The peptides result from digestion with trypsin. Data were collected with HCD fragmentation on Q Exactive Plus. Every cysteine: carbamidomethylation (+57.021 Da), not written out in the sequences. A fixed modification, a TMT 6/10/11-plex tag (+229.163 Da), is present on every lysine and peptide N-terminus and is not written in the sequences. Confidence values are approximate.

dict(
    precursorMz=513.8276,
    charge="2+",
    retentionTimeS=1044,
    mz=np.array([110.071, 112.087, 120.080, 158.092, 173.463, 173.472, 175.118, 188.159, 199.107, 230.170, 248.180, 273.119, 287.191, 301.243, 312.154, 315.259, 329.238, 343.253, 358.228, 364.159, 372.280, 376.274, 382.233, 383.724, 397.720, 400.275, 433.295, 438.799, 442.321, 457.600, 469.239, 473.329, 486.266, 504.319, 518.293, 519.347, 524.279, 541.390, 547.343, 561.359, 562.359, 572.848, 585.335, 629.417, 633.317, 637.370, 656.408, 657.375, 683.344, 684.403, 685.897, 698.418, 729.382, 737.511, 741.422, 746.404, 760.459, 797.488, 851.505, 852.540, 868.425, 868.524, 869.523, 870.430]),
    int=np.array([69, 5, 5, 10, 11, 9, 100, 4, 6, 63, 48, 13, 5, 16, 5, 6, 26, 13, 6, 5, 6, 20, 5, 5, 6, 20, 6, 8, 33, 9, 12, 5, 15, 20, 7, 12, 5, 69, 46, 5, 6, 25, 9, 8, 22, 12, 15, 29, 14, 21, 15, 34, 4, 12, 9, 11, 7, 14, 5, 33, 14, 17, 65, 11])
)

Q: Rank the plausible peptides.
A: VIVPVDR - probable, 95%

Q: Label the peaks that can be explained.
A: [(112.087, "imm. R-NH3"), (158.092, "y1-NH3"), (175.118, "y1"), (230.170, "cleaved tag"), (273.119, "y2-NH3"), (301.243, "a1"), (312.154, "internal-PVD"), (329.238, "b1"), (442.321, "b2"), (469.239, "y4-NH3"), (486.266, "y4"), (541.390, "b3"), (585.335, "y5"), (698.418, "y6"), (737.511, "b5"), (852.540, "b6")]
Another precursor seems to contribute: QLADHIDEITR [z=3] - y4 518.293, y5 633.317, b4 657.375, y6 746.404